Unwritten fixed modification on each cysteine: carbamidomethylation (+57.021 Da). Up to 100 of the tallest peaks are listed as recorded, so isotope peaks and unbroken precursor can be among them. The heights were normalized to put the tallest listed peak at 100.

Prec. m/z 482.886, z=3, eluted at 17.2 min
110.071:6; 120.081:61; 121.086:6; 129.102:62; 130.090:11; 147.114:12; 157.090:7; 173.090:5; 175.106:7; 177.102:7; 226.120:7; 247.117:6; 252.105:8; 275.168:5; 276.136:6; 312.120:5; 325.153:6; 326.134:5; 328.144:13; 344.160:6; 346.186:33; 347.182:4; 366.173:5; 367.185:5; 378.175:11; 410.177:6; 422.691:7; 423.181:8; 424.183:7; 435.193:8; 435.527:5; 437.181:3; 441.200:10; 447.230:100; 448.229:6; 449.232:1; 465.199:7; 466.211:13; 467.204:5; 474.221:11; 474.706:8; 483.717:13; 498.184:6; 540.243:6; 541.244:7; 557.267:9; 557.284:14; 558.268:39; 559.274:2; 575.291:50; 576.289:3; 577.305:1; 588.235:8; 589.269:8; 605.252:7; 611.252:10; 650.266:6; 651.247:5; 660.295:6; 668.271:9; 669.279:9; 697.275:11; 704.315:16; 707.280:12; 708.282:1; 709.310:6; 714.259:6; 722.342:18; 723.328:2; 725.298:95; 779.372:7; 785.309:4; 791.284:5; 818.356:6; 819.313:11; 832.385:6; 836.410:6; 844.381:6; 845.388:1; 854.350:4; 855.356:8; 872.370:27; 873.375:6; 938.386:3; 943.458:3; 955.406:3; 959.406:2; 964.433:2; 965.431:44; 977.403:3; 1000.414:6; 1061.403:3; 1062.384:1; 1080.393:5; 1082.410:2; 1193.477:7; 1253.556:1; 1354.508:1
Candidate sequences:
1. GGHSQGSGGFQTGNR - 0.99
Chemical formula: C57H87N23O22
Matched intensity: 51%
Cleavages seen: 8 of 14
Marked peaks: 110.07 immonium H, 120.08 immonium F, 121.09 immonium F M+1, 252.11 b3, 276.14 int(FQ), 326.13 b8-NH3^2, 346.19 y3, 410.18 int(GHSQ), 447.23 y4, 448.23 y4 M+1, 449.23 y4 M+2, 467.20 b5, 557.28 y5-H2O, 558.27 y5-NH3, 559.27 y5-NH3 M+1, 575.29 y5, 589.27 y12-H2O^2, 611.25 b7, 650.27 b8-H2O, 651.25 b8-NH3, 668.27 b8, 707.28 b9-H2O, 708.28 b9-H2O M+1, 725.30 b9, 779.37 y7, 836.41 y8, 854.35 b10-H2O, 872.37 b10, 873.38 b10 M+1, 1000.41 b11

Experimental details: Species of origin: Ornithodoros moubata. Sample conditions: material: saliva; time: adult. Peptides were generated by digestion with trypsin. Run on TripleTOF 6600.